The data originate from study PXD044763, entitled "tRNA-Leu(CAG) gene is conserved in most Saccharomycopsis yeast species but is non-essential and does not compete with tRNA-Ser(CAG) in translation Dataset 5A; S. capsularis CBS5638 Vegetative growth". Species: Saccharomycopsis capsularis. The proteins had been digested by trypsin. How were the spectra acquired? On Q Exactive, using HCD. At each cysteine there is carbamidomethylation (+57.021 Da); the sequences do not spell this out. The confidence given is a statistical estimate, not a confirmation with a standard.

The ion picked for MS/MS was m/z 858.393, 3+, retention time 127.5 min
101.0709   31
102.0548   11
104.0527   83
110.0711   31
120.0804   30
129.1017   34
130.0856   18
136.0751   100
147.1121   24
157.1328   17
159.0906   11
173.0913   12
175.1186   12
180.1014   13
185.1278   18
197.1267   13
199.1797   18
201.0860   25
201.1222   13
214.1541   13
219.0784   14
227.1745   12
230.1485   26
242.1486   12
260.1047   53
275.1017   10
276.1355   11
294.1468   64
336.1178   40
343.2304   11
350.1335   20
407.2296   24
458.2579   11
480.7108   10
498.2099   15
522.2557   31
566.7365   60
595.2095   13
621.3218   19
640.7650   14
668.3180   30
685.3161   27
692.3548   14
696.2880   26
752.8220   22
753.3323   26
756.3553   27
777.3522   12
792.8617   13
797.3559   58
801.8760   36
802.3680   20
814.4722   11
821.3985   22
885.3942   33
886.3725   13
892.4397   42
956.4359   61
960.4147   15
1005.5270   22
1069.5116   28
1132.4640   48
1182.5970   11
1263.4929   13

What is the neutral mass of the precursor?
That works out to 2572.157 Da: (m/z − 1.00728) × 3.

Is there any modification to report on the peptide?
Yes, this peptide has oxidation on M1 and oxidation on M21.

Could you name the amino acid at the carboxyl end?
Lysine, i.e. K.

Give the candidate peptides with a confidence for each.
1) M[Oxidation]VHNGIEYGDMQLIAEAYDIM[Oxidation]K - 0.98

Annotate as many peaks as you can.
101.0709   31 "imm Q"
102.0548   11 "imm E"
104.0527   83 "imm M"
110.0711   31 "imm H"
120.0804   30 "?"
129.1017   34 "y1-H2O"
130.0856   18 "y1-NH3"
136.0751   100 "imm Y"
147.1121   24 "y1"
157.1328   17 "IA-CO internal"
159.0906   11 "?"
173.0913   12 "AE-CO internal"
175.1186   12 "?"
180.1014   13 "?"
185.1278   18 "IA internal"
197.1267   13 "?"
199.1797   18 "LI-CO internal"
201.0860   25 "AE internal"
201.1222   13 "?"
214.1541   13 "QL-CO internal"
219.0784   14 "?"
227.1745   12 "LI internal"
230.1485   26 "y2-CH4SO"
242.1486   12 "QL internal"
260.1047   53 "MQ internal"
275.1017   10 "?"
276.1355   11 "y2-H2O"
294.1468   64 "y2"
336.1178   40 "YGD internal"
343.2304   11 "y3-CH4SO"
350.1335   20 "EYG internal"
407.2296   24 "y3"
458.2579   11 "y4-CH4SO"
480.7108   10 "b8²⁺"
498.2099   15 "b4"
522.2557   31 "y4"
566.7365   60 "b10²⁺"
595.2095   13 "?"
621.3218   19 "y5-CH4SO"
640.7650   14 "?"
668.3180   30 "b6"
685.3161   27 "y5"
692.3548   14 "y6-CH4SO"
696.2880   26 "b12²⁺"
752.8220   22 "b13²⁺"
753.3323   26 "?"
756.3553   27 "y6"
777.3522   12 "?"
792.8617   13 "?"
797.3559   58 "b7"
801.8760   36 "?"
802.3680   20 "?"
814.4722   11 "?"
821.3985   22 "y7-CH4SO"
885.3942   33 "y7"
886.3725   13 "?"
892.4397   42 "y8-CH4SO"
956.4359   61 "y8"
960.4147   15 "b8"
1005.5270   22 "?"
1069.5116   28 "y9"
1132.4640   48 "b10"
1182.5970   11 "y10"
1263.4929   13 "b11"

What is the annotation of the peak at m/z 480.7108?
m/z 480.7108 is assigned as b8²⁺, that is, the first 8 residues (MVHNGIEY), charge 2+.

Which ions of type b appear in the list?
b4, b6, b7, b8, b10, b11, b12 and b13.

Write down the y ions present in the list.
y1, y2, y3, y4, y5, y6, y7, y8, y9 and y10.

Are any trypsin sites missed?
Zero missed sites.